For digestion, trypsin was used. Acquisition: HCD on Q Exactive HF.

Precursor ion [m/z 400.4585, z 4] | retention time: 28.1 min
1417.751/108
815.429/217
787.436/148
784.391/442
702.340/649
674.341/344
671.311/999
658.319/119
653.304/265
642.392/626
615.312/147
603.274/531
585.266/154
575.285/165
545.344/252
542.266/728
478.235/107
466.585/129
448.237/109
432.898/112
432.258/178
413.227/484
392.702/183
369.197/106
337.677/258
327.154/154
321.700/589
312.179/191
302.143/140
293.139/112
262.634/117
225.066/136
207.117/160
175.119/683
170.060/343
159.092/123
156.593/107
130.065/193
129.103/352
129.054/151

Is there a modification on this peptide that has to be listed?
No, none.

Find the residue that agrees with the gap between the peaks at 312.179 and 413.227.
The residue mass of threonine (T) is 101.048, which matches the gap of 101.048.

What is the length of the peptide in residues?
Number of residues: 13.

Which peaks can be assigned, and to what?
175.119 [y1], 312.179 [y2], 156.593 [y2^2+], 413.227 [y3], 207.117 [y3^2+], 542.266 [y4], 671.311 [y5], 784.391 [y6], 392.702 [y6^2+], 615.312 [b5], 815.429 [b7], 262.634 [y4-18^2+], 653.304 [y5-18], 327.154 [y5-18^2+], 787.436 [a7]

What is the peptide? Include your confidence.
LSERETVLEETHR
Certainty: 0.99
Lower-ranked matches: nothing close

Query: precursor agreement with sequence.
The computed m/z is 400.4588; the error is therefore -0.7 ppm.